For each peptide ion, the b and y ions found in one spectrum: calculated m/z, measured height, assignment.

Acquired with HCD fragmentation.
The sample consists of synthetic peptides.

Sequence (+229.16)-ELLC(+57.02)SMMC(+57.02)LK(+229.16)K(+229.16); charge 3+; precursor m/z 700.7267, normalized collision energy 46
359.213 100 = b1
376.276 81 = y1
472.297 78 = b2
503.828 3 = y4 2+
585.381 44 = b3
678.384 2 = y7 2+
733.534 11 = y2
745.412 22 = b4
832.444 26 = b5
846.618 4 = y3
963.484 14 = b6
1006.648 6 = y4
1094.525 5 = b7
1137.689 4 = y5
1254.555 7 = b8

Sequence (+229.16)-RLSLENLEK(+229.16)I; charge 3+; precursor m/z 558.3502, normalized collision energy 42
132.102 12 = y1
193.639 20 = b1 2+
250.181 5 = b2 2+
293.697 26 = b3 2+
350.239 8 = b4 2+
386.271 21 = b1
414.761 70 = b5 2+
423.268 8 = y5 2+
471.782 70 = b6 2+
489.360 100 = y2
499.355 5 = b2
528.324 12 = b7 2+
586.387 9 = b3
592.845 20 = b8 2+
618.402 80 = y3
731.486 21 = y4
828.514 20 = b5
845.529 16 = y5
942.557 26 = b6
974.572 4 = y6
1055.641 3 = b7
1184.684 8 = b8

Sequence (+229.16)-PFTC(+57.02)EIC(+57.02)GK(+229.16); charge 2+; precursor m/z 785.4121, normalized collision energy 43
327.223 12 = b1
376.276 54 = y1
433.297 77 = y2
474.291 75 = b2
575.339 45 = b3
593.328 100 = y3
706.412 36 = y4
735.370 38 = b4
835.455 15 = y5
864.412 73 = b5
977.496 15 = b6
995.485 16 = y6
1096.533 13 = y7
1137.527 4 = b7
1243.601 5 = y8

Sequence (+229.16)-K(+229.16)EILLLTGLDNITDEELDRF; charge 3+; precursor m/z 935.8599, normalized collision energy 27
294.218 1 = b1 2+
322.187 17 = y2
358.739 8 = b2 2+
415.281 15 = b3 2+
437.214 7 = y3
471.823 32 = b4 2+
528.365 77 = b5 2+
550.298 8 = y4
584.907 100 = b6 2+
587.428 1 = b1
635.431 75 = b7 2+
663.942 47 = b8 2+
679.341 8 = y5
716.471 1 = b2
720.484 40 = b9 2+
768.862 1 = y13 2+
777.997 55 = b10 2+
808.384 17 = y6
819.386 6 = y14 2+
829.555 3 = b3
835.019 43 = b11 2+
875.928 2 = y15 2+
891.561 35 = b12 2+
923.411 12 = y7
942.085 9 = b13 2+
999.598 11 = b14 2+
1024.458 41 = y8
1055.723 8 = b5
1064.119 5 = b15 2+
1128.641 6 = b16 2+
1137.542 9 = y9
1168.807 8 = b6
1185.183 3 = b17 2+
1242.696 5 = b18 2+
1251.585 14 = y10
1269.855 3 = b7
1366.612 15 = y11
1479.696 4 = y12
1536.718 11 = y13
1637.765 9 = y14
1750.849 2 = y15

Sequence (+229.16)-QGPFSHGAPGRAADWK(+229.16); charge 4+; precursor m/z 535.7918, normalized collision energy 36
358.229 9 = b1
376.276 12 = y1
415.250 34 = b2
441.237 1 = b11 3+
442.235 6 = b6 2+
465.588 16 = y11 3+
470.746 15 = b7 2+
494.599 2 = y12 3+
506.264 6 = b8 2+
512.303 3 = b3
516.793 2 = y7 2+
526.937 4 = b14 3+
562.355 31 = y2
565.319 34 = y8 2+
575.972 1 = y14 3+
594.979 3 = y15 3+
600.838 17 = y9 2+
629.349 100 = y10 2+
659.371 27 = b4
661.352 2 = b11 2+
677.382 6 = y3
697.878 18 = y11 2+
732.389 4 = b13 2+
741.394 9 = y12 2+
746.403 42 = b5
748.419 5 = y4
789.902 5 = b14 2+
814.928 3 = y13 2+
819.456 5 = y5
883.462 2 = b6
891.966 3 = y15 2+
1011.521 2 = b8
1257.690 1 = y10

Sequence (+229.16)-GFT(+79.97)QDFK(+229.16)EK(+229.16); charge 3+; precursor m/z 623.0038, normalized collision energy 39
287.192 16 = b1
376.276 24 = y1
431.792 7 = y3 2+
434.260 11 = b2
505.318 100 = y2
562.839 7 = y5 2+
626.869 16 = y6 2+
858.360 2 = b5
862.576 2 = y3
1009.645 1 = y4
1124.672 1 = y5

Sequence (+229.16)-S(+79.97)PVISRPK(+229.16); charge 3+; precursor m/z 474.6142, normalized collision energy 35
237.168 9 = y2 2+
315.218 2 = y3 2+
358.734 10 = y4 2+
376.276 11 = y1
397.169 34 = b1
415.276 19 = y5 2+
464.811 3 = y6 2+
473.328 53 = y2
513.337 100 = y7 2+
593.290 12 = b3
706.374 5 = b4
793.406 1 = b5
829.546 1 = y5

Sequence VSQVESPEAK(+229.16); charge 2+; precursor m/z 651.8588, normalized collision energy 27
187.108 1 = b2
315.166 29 = b3
376.276 9 = y1
380.724 4 = y5 2+
414.235 19 = b4
447.313 7 = y2
494.779 2 = y7 2+
543.277 13 = b5
558.809 10 = y8 2+
576.355 4 = y3
602.325 5 = y9 2+
630.309 13 = b6
673.408 100 = y4
760.440 59 = y5
856.405 1 = b8
889.483 49 = y6
927.442 1 = b9
988.551 16 = y7

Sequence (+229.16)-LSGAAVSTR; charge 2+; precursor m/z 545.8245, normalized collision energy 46
175.119 100 = y1
276.167 14 = y2
343.254 26 = b1
363.199 11 = y3
430.286 11 = b2
462.267 7 = y4
487.308 32 = b3
533.304 5 = y5
558.345 98 = b4
604.341 5 = y6
629.382 96 = b5
661.363 13 = y7
728.450 16 = b6
748.395 27 = y8
815.482 6 = b7

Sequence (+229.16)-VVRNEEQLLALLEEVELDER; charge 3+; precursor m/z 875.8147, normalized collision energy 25
304.162 50 = y2
599.343 25 = b8 2+
655.885 50 = b9 2+
661.315 25 = y5
691.404 75 = b10 2+
747.946 100 = b11 2+
804.488 75 = b12 2+
869.009 50 = b13 2+
889.426 25 = y7
933.530 50 = b14 2+
983.065 25 = b15 2+
1018.469 50 = y8
1131.553 50 = y9
1161.641 50 = b18 2+
1315.674 25 = y11